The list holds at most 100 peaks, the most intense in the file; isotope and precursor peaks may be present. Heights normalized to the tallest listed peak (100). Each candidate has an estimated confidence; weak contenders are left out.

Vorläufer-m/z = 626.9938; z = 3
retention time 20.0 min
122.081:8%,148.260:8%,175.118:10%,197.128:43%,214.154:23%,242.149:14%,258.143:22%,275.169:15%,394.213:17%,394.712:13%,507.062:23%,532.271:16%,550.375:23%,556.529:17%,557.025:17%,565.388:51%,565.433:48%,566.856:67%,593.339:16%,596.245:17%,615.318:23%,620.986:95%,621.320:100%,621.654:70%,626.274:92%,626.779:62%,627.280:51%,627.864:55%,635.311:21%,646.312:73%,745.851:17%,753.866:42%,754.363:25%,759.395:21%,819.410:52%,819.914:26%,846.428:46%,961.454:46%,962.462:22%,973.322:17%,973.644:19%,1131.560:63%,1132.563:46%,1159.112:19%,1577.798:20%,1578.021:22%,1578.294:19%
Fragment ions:
m/z 275.169: y2 +QK
m/z 532.271: y4 +QE
m/z 646.312: y5 +N
m/z 759.395: y6 +L
m/z 846.428: y7 +S
m/z 961.454: y8 +D
m/z 1131.560: y10 +GI
m/z 819.410: y14++
m/z 242.149: b2 +QI
m/z 258.143: y2-NH3
m/z 753.866: y13-H2O++
m/z 593.339: b5-H2O
m/z 394.213: b7-H2O++
m/z 214.154: a2
m/z 620.986: precursor-H2O+++
m/z 394.712: b7-H2O++ isotope
m/z 621.320: precursor-H2O+++ isotope
m/z 621.654: precursor-H2O+++ 2nd isotope
m/z 754.363: y13-H2O++ isotope
m/z 819.914: y14++ isotope
m/z 962.462: y8 isotope
m/z 1132.563: y10 isotope
Suggested sequence: QIIQQHGIDSLNQEQK
Assignment confidence: near certain
Modified residues: none
Calculated mass: 1877.9595 Da
Error: +0.0 ppm
Share of listed intensity explained: 53%
Backbone bonds with an ion: 8 of 15
Source protein: SNF2 family chromodomain helicase-DNA-binding protein (SS50377_12970, V6M1F1)
Organism: Spironucleus salmonicida
Neutral mass: 1877.960 Da

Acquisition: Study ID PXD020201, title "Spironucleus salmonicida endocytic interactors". In terms of species, the sample is from Spironucleus salmonicida. The study looks at the endocytic system of Giardia lamblia and related metamonads, including clathrin heavy chain (CHC) and light chain across lineages. For Spironucleus salmonicida, HA-tagged CHC interactors were identified by native (non-cross-linked) co-immunoprecipitation, with co-IPs from non-transgenic wild-type parasites as controls. Experimental condition: extract: native anti-HA co-immunoprecipitation eluate. The proteins were cleaved with trypsin. Acquired on Orbitrap Fusion Lumos.